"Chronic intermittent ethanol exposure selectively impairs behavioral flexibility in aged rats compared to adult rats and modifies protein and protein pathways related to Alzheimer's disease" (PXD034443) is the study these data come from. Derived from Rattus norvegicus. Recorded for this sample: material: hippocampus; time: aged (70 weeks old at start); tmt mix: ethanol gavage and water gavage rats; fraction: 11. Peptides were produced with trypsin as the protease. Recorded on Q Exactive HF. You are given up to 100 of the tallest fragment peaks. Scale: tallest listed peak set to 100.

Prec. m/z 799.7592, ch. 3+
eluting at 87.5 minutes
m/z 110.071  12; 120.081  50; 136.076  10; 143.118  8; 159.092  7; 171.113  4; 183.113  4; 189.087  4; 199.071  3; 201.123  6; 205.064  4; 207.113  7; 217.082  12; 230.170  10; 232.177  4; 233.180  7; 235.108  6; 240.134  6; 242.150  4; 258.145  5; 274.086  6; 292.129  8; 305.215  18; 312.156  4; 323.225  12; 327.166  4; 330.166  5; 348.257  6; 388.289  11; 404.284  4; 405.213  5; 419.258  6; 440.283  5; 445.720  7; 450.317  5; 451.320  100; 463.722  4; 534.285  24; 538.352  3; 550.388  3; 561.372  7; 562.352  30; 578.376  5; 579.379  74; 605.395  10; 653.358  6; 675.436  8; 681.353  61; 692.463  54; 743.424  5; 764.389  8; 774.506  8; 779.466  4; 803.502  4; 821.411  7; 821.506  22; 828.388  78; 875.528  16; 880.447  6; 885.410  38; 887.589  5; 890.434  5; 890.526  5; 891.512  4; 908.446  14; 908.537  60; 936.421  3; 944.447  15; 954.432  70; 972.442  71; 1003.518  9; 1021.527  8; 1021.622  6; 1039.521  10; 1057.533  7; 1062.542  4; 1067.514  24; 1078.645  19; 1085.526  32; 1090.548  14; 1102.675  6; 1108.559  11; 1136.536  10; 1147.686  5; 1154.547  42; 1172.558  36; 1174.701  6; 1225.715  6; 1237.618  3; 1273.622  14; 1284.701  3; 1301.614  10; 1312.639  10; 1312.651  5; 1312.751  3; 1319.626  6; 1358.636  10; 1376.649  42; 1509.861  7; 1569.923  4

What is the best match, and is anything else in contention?
[TMTpro]-NDFM[Oxidation]GSLSFGISELQK[TMTpro]
How sure: firm, 99%

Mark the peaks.
y1 451.320; b4 828.388; y2 579.379; b6 972.442; b6-H2O 954.432; b3 681.353; y5 908.537; y3 692.463; F immonium 120.081; b10 1376.649; b8-H2O 1154.547; b5 885.410; b8 1172.558; b7 1085.526; y2-NH3 562.352; b7-H2O 1067.514; b2 534.285; y4 821.506; y7 1078.645; cleaved tag 305.215; a6 944.447; b6-CH4SO 908.446; int. SE 217.082; b8-CH4SO 1108.559; b9-H2O 1301.614; b10-H2O 1358.636; int. SFG 292.129; y3-NH3 675.436; b4-CH4SO 764.389; b7-CH4SO 1021.527; int. GI-CO 143.118; b5-CH4SO 821.411; a7 1057.533; y2-H2O 561.372; int. SF-CO 207.113; y6 1021.622; b9 1319.626; a3 653.358; int. SL 201.123; b1 419.258; int. GSL-H2O 240.134; int. SF 235.108; y8 1225.715; int. LSFG 405.213; int. ISE 330.166; b10-CH4SO 1312.651; int. GSL 258.145; y5-H2O 890.526; int. SL-H2O 183.113; int. GI 171.113; y5-NH3 891.512; int. LQ 242.150; int. ISE-H2O 312.156; y4-H2O 803.502; int. SE-CO 189.087; int. M[Oxidation]G 205.064; y9 1312.751; int. SE-H2O 199.071